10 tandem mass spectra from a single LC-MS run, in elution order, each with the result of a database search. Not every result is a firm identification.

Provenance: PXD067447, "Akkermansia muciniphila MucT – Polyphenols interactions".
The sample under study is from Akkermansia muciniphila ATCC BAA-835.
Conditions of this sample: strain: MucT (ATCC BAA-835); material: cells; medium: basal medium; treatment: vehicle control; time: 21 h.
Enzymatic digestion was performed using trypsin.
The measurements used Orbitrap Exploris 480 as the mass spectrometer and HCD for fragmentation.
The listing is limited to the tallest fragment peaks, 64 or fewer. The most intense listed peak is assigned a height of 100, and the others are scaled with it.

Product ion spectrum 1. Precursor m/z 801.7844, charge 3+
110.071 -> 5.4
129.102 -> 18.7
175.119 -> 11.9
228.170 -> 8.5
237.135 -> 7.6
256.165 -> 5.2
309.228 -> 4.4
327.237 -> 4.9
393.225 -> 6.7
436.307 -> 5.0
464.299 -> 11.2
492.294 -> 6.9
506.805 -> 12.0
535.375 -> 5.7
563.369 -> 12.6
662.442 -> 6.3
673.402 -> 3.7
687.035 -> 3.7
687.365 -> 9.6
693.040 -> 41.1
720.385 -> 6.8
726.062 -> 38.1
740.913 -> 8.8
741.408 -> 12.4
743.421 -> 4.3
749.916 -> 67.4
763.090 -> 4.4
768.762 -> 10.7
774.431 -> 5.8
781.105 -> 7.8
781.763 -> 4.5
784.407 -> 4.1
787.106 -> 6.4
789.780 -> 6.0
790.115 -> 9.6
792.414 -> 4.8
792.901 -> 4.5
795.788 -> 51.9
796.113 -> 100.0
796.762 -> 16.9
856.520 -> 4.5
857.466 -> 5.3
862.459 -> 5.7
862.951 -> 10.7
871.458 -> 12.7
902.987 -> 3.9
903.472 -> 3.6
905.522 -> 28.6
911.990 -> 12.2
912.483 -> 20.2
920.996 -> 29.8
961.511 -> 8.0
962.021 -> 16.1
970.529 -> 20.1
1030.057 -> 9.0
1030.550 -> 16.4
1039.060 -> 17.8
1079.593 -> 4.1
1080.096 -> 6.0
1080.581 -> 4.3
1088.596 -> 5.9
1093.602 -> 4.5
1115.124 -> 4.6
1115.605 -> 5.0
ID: VKVHVVGADGTGRDRIPAWITR
Estimated confidence: good
Runners-up: none found
Elemental formula: C106H175N35O29 | Error: +0.8 ppm | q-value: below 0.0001 | Source protein: 1,4-alpha-glucan branching enzyme (Amuc_1751, B2UML3) | Measured neutral mass: 2402.331 Da
Interpreted peaks: p-17(3+) at 796.113, y(13)(2+) at 749.916, p-18(3+) at 795.788, y(19)(3+) at 693.040, y(20)(3+) at 726.062, y(17)(2+) at 920.996, b(9) at 905.522, y(17)-17(2+) at 912.483, y(18)(2+) at 970.529, y(19)(2+) at 1039.060, y(19)-17(2+) at 1030.550, y(18)-17(2+) at 962.021, y(16)(2+) at 871.458, b(5) at 563.369, y(13)-17(2+) at 741.408, y(17)-18(2+) at 911.990, y(8)(2+) at 506.805, y(1) at 175.119, b(4) at 464.299, y(21)(3+) at 768.762, y(16)-17(2+) at 862.951, b(14)-18(2+) at 687.365, y(19)-18(2+) at 1030.057, y(13)-18(2+) at 740.913, b(2) at 228.170, y(18)-18(2+) at 961.511, internal VH at 237.135, internal HVVG at 393.225, b(6) at 662.442, y(20)-17(2+) at 1080.096, y(20)(2+) at 1088.596, b(15)(2+) at 774.431, y(16)-18(2+) at 862.459, a(5) at 535.375, imm(H) at 110.071, internal VVG at 256.165, a(4) at 436.307, b(3) at 327.237, b(21)(2+) at 1115.124, y(7) at 856.520, b(3)-18 at 309.228, y(6) at 743.421, y(20)-18(2+) at 1079.593

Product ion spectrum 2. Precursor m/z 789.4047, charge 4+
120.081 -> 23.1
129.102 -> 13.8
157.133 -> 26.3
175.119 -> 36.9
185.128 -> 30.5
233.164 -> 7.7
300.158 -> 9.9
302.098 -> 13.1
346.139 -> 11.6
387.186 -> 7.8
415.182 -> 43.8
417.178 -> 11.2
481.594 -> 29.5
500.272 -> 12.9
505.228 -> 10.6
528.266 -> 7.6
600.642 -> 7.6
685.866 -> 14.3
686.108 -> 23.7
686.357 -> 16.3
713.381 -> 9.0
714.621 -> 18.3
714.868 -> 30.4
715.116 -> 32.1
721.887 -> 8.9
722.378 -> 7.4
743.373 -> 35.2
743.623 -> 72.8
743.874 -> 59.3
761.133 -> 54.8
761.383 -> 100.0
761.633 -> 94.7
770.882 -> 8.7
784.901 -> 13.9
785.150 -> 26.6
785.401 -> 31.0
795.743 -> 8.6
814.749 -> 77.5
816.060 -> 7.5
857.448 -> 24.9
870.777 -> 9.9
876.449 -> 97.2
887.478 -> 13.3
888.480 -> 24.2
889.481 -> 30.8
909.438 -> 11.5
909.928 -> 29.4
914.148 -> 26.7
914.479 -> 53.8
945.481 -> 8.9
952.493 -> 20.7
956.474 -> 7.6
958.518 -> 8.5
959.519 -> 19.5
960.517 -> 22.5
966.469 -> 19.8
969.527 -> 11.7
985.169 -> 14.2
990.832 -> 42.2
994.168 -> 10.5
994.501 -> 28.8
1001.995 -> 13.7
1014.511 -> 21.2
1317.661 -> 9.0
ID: IADDLGKGNITQEELDRARNPILNSMDR
Estimated confidence: good
Runners-up: none found
Elemental formula: C130H220N42O47S | Error: +1.9 ppm | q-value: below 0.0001 | Source protein: Peptidase M16 domain protein (Amuc_0576, B2UPD6) | Measured neutral mass: 3153.590 Da
Interpreted peaks: y(27)(4+) M+1 at 761.383, y(23)(3+) at 876.449, y(27)(4+) M+2 at 761.633, y(21)(3+) at 814.749, y(26)(4+) M+1 at 743.623, y(26)(4+) M+2 at 743.874, y(27)(4+) at 761.133, y(24)(3+) M+1 at 914.479, b(4) at 415.182, y(26)(3+) at 990.832, y(1) at 175.119, y(26)(4+) at 743.373, y(25)(4+) M+2 at 715.116, p-17(4+) M+1 at 785.401, b(2) at 185.128, y(25)(4+) M+1 at 714.868, y(12)(3+) at 481.594, b(27)(3+) M+1 at 994.501, y(24)(3+) at 914.148, p-17(4+) at 785.150, a(2) at 157.133, y(22)(3+) at 857.448, y(27)(3+) at 1014.511, y(25)(3+) at 952.493, y(25)(4+) at 714.621, y(17)(3+) at 686.357, p-18(4+) at 784.901, internal ADD at 302.098, a(5) at 500.272, b(27)(3+) at 994.168, b(3) at 300.158, b(7) at 713.381, y(12)(2+) at 721.887, y(8) at 945.481, y(13)-17(2+) at 770.882, y(20)(3+) at 795.743, a(4) at 387.186, y(15)(3+) at 600.642, b(5) at 528.266, y(16)-17(2+) at 956.474

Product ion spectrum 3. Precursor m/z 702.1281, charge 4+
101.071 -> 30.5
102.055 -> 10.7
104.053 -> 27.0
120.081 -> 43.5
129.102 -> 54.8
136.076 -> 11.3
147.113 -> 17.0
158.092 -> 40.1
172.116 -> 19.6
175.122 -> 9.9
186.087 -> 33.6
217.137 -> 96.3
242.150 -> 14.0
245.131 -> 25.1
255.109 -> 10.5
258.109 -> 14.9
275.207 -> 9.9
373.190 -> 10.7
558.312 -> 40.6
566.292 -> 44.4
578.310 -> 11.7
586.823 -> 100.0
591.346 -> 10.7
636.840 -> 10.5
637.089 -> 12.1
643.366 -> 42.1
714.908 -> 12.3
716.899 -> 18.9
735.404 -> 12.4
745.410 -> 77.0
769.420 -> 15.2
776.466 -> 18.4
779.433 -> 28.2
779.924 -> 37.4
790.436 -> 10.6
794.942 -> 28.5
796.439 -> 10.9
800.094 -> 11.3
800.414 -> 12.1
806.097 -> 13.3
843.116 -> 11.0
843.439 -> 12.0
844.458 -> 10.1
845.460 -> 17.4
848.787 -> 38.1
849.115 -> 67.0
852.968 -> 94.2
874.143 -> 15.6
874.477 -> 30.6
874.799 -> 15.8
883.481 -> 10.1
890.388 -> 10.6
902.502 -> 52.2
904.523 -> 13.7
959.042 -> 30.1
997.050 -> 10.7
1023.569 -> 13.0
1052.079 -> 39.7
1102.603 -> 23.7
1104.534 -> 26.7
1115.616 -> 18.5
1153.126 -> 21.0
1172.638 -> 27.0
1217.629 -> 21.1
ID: NASFQIEKGEIVGFLGPNGAGKTTTLR
Estimated confidence: good
Runners-up: none found
Elemental formula: C124H201N35O39 | Error: +0.4 ppm | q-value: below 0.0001 | Source protein: ABC transporter related (Amuc_0003, B2UL61) | Measured neutral mass: 2804.483 Da
Interpreted peaks: y(12)(2+) at 586.823, y(15)(2+) at 745.410, imm(F) at 120.081, y(13)(2+) at 643.366, y(11)(2+) at 558.312, a(2) at 158.092, b(2) at 186.087, y(25)(3+) M+1 at 874.477, imm(Q) at 101.071, y(16)(2+) at 794.942, y(12) at 1172.638, b(10) at 1104.534, y(14)(2+) at 716.899, y(11) at 1115.616, y(7) at 776.466, y(25)(3+) at 874.143, y(9) at 904.523, y(12)-17(2+) at 578.310, imm(E) at 102.055, y(5) at 591.346, b(3)-18 at 255.109

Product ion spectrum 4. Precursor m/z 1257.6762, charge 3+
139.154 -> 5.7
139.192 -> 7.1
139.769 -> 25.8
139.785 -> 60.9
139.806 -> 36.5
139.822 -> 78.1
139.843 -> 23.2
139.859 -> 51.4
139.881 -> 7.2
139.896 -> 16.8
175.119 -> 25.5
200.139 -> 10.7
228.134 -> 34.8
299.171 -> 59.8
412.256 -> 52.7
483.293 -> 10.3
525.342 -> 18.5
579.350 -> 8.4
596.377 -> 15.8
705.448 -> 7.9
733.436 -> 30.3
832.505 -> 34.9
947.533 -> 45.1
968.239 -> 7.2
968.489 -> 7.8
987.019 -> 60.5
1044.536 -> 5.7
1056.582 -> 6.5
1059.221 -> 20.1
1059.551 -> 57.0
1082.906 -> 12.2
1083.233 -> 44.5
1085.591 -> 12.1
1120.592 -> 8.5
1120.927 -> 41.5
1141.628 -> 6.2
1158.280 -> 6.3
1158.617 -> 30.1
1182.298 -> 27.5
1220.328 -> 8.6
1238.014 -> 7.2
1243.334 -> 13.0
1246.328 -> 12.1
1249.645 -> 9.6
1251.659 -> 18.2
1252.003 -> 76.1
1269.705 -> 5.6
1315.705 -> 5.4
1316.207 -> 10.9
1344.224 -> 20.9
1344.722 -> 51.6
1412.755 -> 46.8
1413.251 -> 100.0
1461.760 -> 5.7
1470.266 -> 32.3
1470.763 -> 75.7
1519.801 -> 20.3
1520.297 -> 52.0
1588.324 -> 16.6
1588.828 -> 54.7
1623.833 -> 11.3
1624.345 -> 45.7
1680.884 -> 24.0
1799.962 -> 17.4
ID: NLAIIAHVDHGKTTLVDQLLQAGGAYRANQAVQER
Estimated confidence: good
Runners-up: none found
Elemental formula: C163H268N52O51 | Error: +2.4 ppm | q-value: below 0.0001 | Source protein: Large ribosomal subunit assembly factor BipA (bipA, B2UQ24) | Measured neutral mass: 3770.007 Da
Interpreted peaks: y(26)(2+) M+1 at 1413.251, p-17(3+) at 1252.003, y(27)(2+) M+1 at 1470.763, y(18)(2+) at 987.019, b(3) at 299.171, y(29)(2+) M+1 at 1588.828, b(4) at 412.256, y(28)(2+) M+1 at 1520.297, y(25)(2+) M+1 at 1344.722, y(26)(2+) at 1412.755, b(9) at 947.533, b(8) at 832.505, b(2) at 228.134, y(27)(2+) at 1470.266, b(7) at 733.436, y(1) at 175.119, y(25)(2+) at 1344.224, y(28)(2+) at 1519.801, b(5) at 525.342, y(23)(2+) at 1251.659, y(29)(2+) at 1588.324, b(6) at 596.377, y(30)(2+) at 1623.833, y(24)(2+) M+1 at 1316.207, a(2) at 200.139, internal QLLQ at 483.293, b(6)-17 at 579.350, y(32)(3+) at 1158.280, b(11) at 1141.628, y(19)(2+) at 1044.536, y(27)-17(2+) at 1461.760, b(12) at 1269.705, y(24)(2+) at 1315.705

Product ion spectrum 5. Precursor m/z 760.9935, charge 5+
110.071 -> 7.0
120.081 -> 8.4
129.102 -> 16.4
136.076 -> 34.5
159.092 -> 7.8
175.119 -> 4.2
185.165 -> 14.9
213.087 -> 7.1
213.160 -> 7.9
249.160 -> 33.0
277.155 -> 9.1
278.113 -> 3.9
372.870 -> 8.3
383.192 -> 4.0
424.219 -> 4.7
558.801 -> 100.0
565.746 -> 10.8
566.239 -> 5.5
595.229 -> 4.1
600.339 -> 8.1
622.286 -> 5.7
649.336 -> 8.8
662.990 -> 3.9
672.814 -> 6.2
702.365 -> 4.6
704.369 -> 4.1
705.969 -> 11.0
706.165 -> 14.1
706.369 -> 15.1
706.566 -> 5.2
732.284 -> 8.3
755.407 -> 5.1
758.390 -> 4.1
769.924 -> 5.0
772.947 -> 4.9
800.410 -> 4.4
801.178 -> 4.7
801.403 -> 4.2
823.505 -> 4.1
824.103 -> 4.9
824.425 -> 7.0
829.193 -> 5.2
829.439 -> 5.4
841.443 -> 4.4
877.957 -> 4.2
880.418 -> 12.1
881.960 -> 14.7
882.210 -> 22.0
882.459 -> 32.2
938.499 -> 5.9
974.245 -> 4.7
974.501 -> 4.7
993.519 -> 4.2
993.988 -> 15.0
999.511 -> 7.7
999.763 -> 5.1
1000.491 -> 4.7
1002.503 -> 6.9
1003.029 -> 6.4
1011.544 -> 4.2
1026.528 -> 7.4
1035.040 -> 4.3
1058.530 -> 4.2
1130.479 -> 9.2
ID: YLPDLGIAHHTIGNALKPGDLFLTLGAGNVHECGMR
Estimated confidence: tentative
Runners-up: none found
Measured neutral mass: 3799.931 Da
Interpreted peaks: imm(Y) at 136.076, a(2) at 249.160, y(19)(2+) at 993.988, y(11)(2+) at 565.746, y(11) at 1130.479, b(2) at 277.155, imm(F) at 120.081, y(6) at 732.284, imm(H) at 110.071, y(13)(2+) at 672.814, y(12)(2+) at 622.286, y(1) at 175.119, y(5) at 595.229, internal PDLG at 383.192, y(19)(3+) at 662.990

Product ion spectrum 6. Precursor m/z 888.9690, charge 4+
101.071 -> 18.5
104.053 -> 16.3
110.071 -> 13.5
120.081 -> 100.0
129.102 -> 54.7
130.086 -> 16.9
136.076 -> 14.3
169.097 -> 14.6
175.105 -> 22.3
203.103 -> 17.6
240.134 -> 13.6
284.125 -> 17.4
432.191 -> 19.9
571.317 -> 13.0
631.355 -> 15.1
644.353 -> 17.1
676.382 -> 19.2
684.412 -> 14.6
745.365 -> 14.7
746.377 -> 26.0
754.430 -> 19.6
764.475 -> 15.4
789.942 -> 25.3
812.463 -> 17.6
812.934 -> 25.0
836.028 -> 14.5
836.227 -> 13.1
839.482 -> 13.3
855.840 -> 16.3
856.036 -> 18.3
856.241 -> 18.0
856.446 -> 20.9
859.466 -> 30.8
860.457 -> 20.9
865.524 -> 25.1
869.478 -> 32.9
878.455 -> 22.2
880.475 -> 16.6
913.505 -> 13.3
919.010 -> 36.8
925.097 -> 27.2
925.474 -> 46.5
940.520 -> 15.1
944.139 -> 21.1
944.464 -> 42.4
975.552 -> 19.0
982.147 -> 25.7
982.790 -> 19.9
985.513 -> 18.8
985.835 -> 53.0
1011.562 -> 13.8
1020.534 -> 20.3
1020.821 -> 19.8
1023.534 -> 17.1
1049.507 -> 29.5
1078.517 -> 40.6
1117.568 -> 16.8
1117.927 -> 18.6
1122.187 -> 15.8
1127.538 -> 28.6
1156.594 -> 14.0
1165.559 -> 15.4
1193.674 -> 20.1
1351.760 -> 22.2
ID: TTGPEIWNDTEGKADIFVAGVGTGGTITGVGKYLK
Estimated confidence: good
Runners-up: none found
Elemental formula: C159H250N40O52 | Error: +9.0 ppm | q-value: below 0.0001 | Source protein: Cysteine synthase (Amuc_2014, B2UP53) | Measured neutral mass: 3551.847 Da
Interpreted peaks: imm(F) at 120.081, y(1)-18 at 129.102, y(17)(2+) at 789.942, y(8) at 865.524, a(2) at 175.105, y(14) at 1351.760, y(12) at 1193.674, y(16)(2+) at 754.430, y(14)(2+) at 676.382, y(29)(3+) at 985.513, b(2) at 203.103, internal GPE at 284.125, y(1)-17 at 130.086, y(33)(3+) at 1117.568, y(7) at 764.475, imm(Y) at 136.076, y(18)(2+) at 839.482

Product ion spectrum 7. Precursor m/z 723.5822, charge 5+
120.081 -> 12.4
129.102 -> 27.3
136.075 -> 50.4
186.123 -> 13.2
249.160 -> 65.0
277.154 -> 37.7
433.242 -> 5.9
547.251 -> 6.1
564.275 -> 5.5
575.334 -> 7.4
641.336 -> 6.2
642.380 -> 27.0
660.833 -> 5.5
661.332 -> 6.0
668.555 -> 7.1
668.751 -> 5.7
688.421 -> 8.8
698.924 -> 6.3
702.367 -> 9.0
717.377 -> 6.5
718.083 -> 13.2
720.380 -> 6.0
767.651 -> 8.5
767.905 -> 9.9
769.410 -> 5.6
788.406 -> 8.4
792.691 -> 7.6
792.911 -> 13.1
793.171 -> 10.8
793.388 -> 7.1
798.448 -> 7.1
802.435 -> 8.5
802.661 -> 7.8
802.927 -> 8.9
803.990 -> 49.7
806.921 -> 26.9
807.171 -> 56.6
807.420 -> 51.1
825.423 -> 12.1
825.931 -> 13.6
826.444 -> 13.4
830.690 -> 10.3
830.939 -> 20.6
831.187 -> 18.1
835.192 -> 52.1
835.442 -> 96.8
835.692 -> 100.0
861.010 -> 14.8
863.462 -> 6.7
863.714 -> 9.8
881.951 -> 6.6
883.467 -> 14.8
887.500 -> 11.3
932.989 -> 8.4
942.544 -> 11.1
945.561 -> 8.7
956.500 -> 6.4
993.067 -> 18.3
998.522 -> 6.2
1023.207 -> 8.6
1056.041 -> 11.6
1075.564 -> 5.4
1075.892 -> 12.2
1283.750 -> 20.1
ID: YLLGTSIARPCISKDMVDLAIREGADAIAHGATGK
Estimated confidence: good
Runners-up: none found
Elemental formula: C156H261N45O49S2 | Error: -0.3 ppm | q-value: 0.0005 | Source protein: Argininosuccinate synthase (argG, B2UP27) | Measured neutral mass: 3612.875 Da
Interpreted peaks: a(2) at 249.160, imm(Y) at 136.075, b(2) at 277.154, y(1)-18 at 129.102, y(18)(2+) at 883.467, y(2)-18 at 186.123, y(32)(3+) M+1 at 1075.892, y(21)(2+) at 1056.041, y(19)(2+) at 932.989, y(7) at 641.336, y(20)(2+) at 998.522, y(5) at 433.242, y(16)(2+) at 769.410, y(32)(3+) at 1075.564

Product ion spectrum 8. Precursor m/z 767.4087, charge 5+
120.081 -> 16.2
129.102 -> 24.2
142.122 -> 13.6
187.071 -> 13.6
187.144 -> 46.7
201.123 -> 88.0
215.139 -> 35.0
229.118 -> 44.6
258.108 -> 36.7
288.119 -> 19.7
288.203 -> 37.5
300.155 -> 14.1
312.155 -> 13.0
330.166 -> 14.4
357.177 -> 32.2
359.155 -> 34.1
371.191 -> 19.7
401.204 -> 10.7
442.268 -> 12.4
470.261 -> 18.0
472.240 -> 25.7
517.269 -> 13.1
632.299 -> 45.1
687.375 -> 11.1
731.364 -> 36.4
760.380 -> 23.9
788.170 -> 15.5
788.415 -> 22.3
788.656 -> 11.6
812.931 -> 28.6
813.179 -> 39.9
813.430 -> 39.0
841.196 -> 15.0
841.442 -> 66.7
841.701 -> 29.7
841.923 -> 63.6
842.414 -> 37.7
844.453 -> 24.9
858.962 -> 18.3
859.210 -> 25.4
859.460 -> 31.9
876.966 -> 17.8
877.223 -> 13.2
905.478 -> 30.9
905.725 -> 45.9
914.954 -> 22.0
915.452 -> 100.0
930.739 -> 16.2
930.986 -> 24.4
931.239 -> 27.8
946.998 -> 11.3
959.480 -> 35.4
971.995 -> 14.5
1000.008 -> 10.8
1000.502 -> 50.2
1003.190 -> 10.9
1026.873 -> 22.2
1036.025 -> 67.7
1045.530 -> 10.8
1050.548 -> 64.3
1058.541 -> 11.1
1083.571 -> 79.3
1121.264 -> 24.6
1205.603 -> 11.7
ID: ITDAAIVAAATLSDRYISDRFLPDKAVDLVDEAAAR
Estimated confidence: good
Runners-up: none found
Elemental formula: C168H274N46O56 | Error: +1.7 ppm | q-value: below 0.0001 | Source protein: Chaperone protein ClpB (clpB, B2UQD4) | Measured neutral mass: 3832.007 Da
Interpreted peaks: y(30)(3+) at 1083.571, y(19)-17(2+) at 1036.025, y(29)(3+) at 1050.548, a(2) at 187.144, y(6) at 632.299, internal DAA at 258.108, y(7) at 731.364, y(9) at 959.480, b(2) at 215.139, internal TDAA at 359.155, b(24)(3+) at 859.460, b(5) at 472.240, y(8) at 844.453, y(31)(3+) at 1121.264, y(28)(3+) at 1026.873, internal TDA at 288.119, internal DAAI at 371.191, imm(F) at 120.081, b(3) at 330.166, y(5) at 517.269, b(3)-18 at 312.155, y(10) at 1058.541, y(27)(3+) at 1003.190, b(4) at 401.204

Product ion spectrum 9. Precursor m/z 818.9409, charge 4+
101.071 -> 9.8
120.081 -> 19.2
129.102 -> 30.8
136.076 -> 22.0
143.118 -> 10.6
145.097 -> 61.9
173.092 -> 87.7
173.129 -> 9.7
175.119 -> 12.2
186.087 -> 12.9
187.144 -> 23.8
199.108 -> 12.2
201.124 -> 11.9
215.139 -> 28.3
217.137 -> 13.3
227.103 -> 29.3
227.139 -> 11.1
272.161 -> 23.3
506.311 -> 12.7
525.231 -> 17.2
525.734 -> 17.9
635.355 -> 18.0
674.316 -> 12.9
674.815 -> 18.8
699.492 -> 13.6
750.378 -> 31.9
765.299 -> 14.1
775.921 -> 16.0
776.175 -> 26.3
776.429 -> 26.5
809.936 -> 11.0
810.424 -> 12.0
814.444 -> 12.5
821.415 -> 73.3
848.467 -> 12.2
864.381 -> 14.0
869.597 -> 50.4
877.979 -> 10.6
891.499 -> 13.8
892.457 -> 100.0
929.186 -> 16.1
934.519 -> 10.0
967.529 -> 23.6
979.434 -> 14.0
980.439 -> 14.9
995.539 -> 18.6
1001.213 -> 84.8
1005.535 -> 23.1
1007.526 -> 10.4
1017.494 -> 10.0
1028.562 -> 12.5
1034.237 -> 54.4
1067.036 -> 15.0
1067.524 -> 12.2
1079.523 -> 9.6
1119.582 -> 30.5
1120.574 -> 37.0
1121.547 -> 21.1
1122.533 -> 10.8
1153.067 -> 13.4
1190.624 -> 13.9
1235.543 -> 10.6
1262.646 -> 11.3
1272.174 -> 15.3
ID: TAVTDIEMFRKLLDEGQAGDNVGLLLRGLK
Estimated confidence: good
Runners-up: none found
Elemental formula: C143H242N40O45S | Error: -7.7 ppm | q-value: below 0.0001 | Source protein: Elongation factor Tu (tuf, B2UQY9) | Measured neutral mass: 3271.734 Da
Interpreted peaks: b(2) at 173.092, y(27)(3+) at 1001.213, a(2) at 145.097, y(28)(3+) at 1034.237, y(8) at 869.597, y(1)-18 at 129.102, y(26)(3+) at 967.529, b(3) at 272.161, imm(F) at 120.081, y(25)(3+) at 929.186, y(24)(3+) at 891.499, y(6) at 699.492, b(21)(2+) at 1153.067, p-18(4+) at 814.444, y(23)(3+) at 848.467, y(17)(2+) at 877.979, y(18)(2+) at 934.519, imm(Q) at 101.071
Apparently also in the isolation window: ITPEPDYYVNAANLAADEFLAR (3+, m/z 818.41): y(1) at 175.119, b(2) at 215.139, y(4) at 506.311, y(5) at 635.355, y(6) at 750.378, y(7) at 821.415, y(8) at 892.457, y(9) at 1005.535, y(10) at 1119.582, y(11) at 1190.624

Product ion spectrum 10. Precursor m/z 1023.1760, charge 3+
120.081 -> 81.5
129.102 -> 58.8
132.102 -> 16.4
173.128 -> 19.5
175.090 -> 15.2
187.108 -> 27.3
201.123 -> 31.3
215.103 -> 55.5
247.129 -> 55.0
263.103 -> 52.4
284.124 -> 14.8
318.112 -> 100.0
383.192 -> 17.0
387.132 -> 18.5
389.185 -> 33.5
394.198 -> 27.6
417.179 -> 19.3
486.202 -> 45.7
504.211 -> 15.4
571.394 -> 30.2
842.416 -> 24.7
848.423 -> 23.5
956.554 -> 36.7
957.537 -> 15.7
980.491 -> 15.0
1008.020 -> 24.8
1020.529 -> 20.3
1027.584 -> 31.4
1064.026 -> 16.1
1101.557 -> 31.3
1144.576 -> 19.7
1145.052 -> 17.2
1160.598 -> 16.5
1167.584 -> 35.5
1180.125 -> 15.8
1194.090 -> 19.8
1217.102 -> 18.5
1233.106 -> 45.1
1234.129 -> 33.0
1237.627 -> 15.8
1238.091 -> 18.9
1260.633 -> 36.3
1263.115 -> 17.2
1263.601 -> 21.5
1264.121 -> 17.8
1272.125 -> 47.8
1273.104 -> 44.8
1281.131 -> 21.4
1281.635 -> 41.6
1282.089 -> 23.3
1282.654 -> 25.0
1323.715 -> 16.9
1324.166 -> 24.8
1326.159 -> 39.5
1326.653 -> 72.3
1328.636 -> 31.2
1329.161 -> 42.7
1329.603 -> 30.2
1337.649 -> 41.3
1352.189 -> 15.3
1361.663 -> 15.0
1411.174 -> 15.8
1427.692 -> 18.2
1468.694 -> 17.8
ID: VDCVSVGDLLGHAVQRIHDGESVSSLFDI
Estimated confidence: good
Runners-up: none found
Elemental formula: C132H211N37O45S | Error: -0.6 ppm | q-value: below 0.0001 | Source protein: Ribose-phosphate pyrophosphokinase (prs, B2UL20) | Measured neutral mass: 3066.506 Da
Interpreted peaks: b(3) at 318.112, imm(F) at 120.081, y(25)(2+) M+1 at 1326.653, b(2) at 215.103, y(2) at 247.129, internal FD at 263.103, b(25)-18(2+) at 1272.125, b(5)-18 at 486.202, y(23)(2+) at 1233.106, b(26)-17(2+) at 1329.161, b(25)(2+) M+1 at 1281.635, b(26)(2+) at 1337.649, y(25)(2+) at 1326.159, a(4) at 389.185, internal SL at 201.123, b(26)-18(2+) at 1328.636, y(3) at 394.198, a(2) at 187.108, y(24)(2+) at 1282.654, b(19)(2+) at 1008.020, b(25)(2+) at 1281.131, b(23)(2+) at 1194.090, b(22)(2+) at 1144.576, internal SL-28 at 173.128, b(4) at 417.179, b(28)(2+) at 1468.694, y(1) at 132.102, b(27)(2+) at 1411.174, b(24)(2+) at 1237.627, b(5) at 504.211